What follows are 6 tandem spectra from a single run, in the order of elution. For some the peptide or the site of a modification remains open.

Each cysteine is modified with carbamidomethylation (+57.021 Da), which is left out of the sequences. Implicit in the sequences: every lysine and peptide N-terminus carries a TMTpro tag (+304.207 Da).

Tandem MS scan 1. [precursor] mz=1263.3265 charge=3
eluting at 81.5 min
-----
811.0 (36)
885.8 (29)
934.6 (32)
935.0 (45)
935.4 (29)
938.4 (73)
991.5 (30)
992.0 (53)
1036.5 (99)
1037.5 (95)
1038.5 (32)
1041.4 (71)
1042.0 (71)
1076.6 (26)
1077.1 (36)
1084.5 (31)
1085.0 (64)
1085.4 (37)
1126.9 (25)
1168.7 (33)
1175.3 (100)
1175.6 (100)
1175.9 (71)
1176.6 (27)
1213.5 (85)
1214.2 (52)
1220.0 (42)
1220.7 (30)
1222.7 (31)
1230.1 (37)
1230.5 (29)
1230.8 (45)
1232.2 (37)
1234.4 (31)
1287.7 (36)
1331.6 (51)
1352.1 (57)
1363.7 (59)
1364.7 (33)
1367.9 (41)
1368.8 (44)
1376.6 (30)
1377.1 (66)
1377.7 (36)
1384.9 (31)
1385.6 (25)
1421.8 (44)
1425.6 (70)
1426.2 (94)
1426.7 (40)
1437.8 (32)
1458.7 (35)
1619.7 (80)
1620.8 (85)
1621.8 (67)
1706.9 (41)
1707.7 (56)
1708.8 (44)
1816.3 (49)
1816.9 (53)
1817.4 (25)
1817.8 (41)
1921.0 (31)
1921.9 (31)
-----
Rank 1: DCGSVDGVIKEVNVSPCPTQ(+0.98)PCQLSK
Certainty: 45%
Also possible: DCGSVDGVIKEVNVSPCPTQPCQ(+0.98)LSK - 20%
Ion assignments, taking the likeliest candidate: 934.6: b12²⁺; 938.4: b6; 992.0: b13²⁺; 1036.5: y6; 1085.0: b15²⁺; 1363.7: y9; 1364.7: y9 isotope; 1377.1: b20²⁺; 1426.2: y20²⁺; 1620.8: y11; 1621.8: y11 isotope; 1707.7: y12; 1708.8: y12 isotope; 1921.0: y14; 1921.9: y14 isotope

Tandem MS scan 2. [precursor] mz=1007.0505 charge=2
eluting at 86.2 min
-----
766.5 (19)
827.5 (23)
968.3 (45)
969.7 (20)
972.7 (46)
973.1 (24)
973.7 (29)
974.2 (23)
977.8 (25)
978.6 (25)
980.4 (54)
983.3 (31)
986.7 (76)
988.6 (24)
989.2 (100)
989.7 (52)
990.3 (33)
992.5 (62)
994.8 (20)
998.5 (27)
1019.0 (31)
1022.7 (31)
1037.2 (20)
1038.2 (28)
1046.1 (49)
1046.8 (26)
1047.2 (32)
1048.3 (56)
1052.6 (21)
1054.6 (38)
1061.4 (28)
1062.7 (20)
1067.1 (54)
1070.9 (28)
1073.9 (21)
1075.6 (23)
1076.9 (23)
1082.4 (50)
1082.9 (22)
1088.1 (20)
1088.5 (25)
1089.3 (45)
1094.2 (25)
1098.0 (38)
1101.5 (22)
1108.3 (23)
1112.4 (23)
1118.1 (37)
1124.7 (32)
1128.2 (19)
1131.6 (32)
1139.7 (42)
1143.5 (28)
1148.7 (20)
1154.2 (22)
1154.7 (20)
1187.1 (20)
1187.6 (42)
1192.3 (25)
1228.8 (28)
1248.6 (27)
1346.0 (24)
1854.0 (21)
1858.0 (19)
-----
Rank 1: PYSLFSYNTQGK
Certainty: 60%
Ion assignments: 1101.5: y7; 1248.6: y8

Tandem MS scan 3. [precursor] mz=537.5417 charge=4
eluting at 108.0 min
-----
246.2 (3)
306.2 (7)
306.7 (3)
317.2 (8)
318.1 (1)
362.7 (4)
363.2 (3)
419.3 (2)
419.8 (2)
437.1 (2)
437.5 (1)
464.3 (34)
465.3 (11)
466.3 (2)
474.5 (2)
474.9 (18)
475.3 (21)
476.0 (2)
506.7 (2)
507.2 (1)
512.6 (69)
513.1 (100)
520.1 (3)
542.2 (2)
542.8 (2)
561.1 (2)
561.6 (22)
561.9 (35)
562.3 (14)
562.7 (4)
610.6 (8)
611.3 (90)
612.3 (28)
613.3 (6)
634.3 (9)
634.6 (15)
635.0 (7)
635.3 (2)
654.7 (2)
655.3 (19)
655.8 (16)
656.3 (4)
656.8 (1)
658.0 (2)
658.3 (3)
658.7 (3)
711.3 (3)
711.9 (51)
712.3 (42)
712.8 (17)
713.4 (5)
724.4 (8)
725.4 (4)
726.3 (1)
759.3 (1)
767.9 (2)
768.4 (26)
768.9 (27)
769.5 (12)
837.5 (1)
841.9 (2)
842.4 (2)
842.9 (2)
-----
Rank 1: HPYFYAPELLFFAAR selected as M+1
Certainty: 99%
Matched intensity: 40%
Ion assignments: 246.2: y2; 306.2: y5²⁺; 317.2: y3; 362.7: y6²⁺; 419.3: y7²⁺; 464.3: y4; 465.3: y4 isotope; 474.9: y8-H2O²⁺; 542.2: b6²⁺; 611.3: y5; 612.3: y5 isotope; 655.3: b8²⁺; 711.9: b9²⁺; 724.4: y6; 725.4: y6 isotope; 768.9: b10²⁺; 841.9: b11²⁺

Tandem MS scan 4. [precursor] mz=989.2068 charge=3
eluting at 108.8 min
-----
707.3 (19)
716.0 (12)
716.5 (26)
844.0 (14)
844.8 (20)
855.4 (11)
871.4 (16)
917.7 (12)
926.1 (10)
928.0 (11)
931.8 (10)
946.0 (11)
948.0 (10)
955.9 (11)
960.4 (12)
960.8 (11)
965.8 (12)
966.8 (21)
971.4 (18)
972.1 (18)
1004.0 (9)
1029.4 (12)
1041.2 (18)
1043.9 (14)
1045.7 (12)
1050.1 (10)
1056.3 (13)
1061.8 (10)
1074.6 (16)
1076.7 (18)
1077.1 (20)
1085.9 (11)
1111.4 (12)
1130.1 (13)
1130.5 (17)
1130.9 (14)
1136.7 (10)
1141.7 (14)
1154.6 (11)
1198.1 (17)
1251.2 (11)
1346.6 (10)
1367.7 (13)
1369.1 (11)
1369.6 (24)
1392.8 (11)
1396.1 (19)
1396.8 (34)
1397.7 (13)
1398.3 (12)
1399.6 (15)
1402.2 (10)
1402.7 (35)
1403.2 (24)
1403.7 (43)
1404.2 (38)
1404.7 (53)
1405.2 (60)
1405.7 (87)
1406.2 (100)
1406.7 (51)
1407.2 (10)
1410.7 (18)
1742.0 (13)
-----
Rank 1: CELFEQLGEYKFQNALLVR
Certainty: 90%
Precursor error: -1.4 ppm
Matched intensity: 15%
Ion assignments: 707.3: b3; 871.4: y12²⁺; 928.0: y13²⁺; 960.4: y8; 1004.0: b11²⁺; 1077.1: b12²⁺; 1111.4: b6; 1130.5: y16²⁺; 1198.1: b14²⁺; 1251.2: y18²⁺; 1346.6: b17²⁺; 1392.8: y9; 1410.7: b9; 1742.0: y12

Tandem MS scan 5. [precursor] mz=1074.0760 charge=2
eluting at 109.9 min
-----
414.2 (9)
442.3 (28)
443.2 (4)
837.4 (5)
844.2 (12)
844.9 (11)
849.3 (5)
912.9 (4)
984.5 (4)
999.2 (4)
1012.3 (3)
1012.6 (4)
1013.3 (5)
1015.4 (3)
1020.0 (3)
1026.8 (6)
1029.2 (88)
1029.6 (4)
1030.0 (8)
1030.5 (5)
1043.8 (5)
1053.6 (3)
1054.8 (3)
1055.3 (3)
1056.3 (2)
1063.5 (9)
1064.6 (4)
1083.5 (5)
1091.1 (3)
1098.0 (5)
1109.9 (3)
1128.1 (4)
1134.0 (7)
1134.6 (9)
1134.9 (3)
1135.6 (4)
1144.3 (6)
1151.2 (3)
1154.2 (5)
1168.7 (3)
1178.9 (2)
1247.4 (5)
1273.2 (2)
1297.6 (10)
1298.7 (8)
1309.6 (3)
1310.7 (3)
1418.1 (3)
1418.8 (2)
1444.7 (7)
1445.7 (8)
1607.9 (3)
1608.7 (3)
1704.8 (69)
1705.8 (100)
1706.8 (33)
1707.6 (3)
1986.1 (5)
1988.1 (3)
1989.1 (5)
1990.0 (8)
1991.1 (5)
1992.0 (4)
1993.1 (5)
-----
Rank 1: HPYFYAPELLFFAAR selected as M+1
Certainty: 99%
Matched intensity: 35%
Ion assignments: 414.2: a1; 442.3: b1; 443.2: b1 isotope; 837.4: y7; 844.2: y14-H2O²⁺ or y14-NH3²⁺; 849.3: b4; 984.5: a5; 1012.6: b5; 1063.5: y9; 1083.5: b6; 1134.6: y10; 1297.6: y11; 1298.7: y11 isotope; 1309.6: b8; 1310.7: b8 isotope; 1444.7: y12; 1445.7: y12 isotope; 1607.9: y13; 1608.7: y13 isotope; 1704.8: y14

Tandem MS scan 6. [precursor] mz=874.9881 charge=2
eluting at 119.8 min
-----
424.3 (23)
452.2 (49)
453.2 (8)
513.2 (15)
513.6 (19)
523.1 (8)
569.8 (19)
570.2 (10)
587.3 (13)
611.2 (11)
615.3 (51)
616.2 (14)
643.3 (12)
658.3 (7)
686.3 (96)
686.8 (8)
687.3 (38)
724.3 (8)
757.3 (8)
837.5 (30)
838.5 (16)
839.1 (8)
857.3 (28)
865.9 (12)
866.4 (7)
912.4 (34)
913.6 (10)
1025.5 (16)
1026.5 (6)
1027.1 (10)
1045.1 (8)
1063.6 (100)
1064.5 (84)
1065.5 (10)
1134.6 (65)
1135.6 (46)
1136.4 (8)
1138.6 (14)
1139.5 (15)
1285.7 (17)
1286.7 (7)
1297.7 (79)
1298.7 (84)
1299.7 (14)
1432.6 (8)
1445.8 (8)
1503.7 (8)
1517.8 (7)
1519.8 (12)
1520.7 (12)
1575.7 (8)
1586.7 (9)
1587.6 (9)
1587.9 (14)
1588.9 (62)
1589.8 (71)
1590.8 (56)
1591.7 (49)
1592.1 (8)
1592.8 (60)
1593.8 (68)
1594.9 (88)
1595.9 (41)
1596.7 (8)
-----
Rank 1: FYAPELLFFAAR
Certainty: 99%
Precursor error: -0.3 ppm
Matched intensity: 48%
Ion assignments: 424.3: a1; 452.2: b1; 453.2: b1 isotope; 587.3: a2; 611.2: y5; 615.3: b2; 616.2: b2 isotope; 658.3: a3; 686.3: b3; 724.3: y6; 837.5: y7; 838.5: y7 isotope; 865.9: parent-H2O²⁺; 912.4: b5; 913.6: b5 isotope; 1025.5: b6; 1026.5: b6 isotope; 1063.6: y9; 1064.5: y9 isotope; 1134.6: y10; 1135.6: y10 isotope; 1138.6: b7; 1285.7: b8; 1286.7: b8 isotope; 1297.7: y11; 1432.6: b9; 1503.7: b10

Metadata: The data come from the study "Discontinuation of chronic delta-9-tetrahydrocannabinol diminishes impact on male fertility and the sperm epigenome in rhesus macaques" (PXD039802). organism=Macaca mulatta. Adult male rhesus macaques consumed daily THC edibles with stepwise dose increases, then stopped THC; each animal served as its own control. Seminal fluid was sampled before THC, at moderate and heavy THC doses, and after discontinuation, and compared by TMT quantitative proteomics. Sample details: run type: fraction series; material: seminal fluid; mixed conditions: pre-THC, moderate THC, heavy THC and post-discontinuation samples plus pooled reference. The digest was prepared with trypsin. Mass spectrometer: Orbitrap Fusion. Fragments were measured at unit resolution, so match them within 0.5 m/z.